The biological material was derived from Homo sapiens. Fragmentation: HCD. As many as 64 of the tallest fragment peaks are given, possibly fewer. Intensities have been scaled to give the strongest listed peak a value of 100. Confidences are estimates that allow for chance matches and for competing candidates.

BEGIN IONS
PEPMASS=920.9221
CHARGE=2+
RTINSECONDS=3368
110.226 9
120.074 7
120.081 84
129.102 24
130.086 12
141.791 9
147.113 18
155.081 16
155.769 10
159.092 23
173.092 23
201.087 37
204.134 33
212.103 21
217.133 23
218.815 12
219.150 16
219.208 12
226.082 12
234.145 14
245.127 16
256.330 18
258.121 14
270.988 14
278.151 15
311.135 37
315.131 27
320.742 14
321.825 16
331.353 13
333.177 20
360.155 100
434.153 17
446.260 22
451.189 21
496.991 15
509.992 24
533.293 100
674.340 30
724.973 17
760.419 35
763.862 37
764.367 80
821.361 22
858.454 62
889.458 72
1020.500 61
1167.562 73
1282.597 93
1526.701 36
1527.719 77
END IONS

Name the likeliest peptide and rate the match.
AENPFDFMENISLEGK - 99%

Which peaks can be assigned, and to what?
- F immonium, 120.081
- y1-H2O, 129.102
- y1-NH3, 130.086
- y1, 147.113
- a2, 173.092
- b2, 201.087
- y2, 204.134
- int. NP, 212.103
- int. PF-CO, 217.133
- int. PF, 245.127
- b3, 315.131
- y3, 333.177
- int. PFD, 360.155
- y4, 446.260
- y5, 533.293
- y7, 760.419
- y13^2+, 763.862
- y8, 889.458
- y9, 1020.500
- y10, 1167.562
- y11, 1282.597
- y13, 1526.701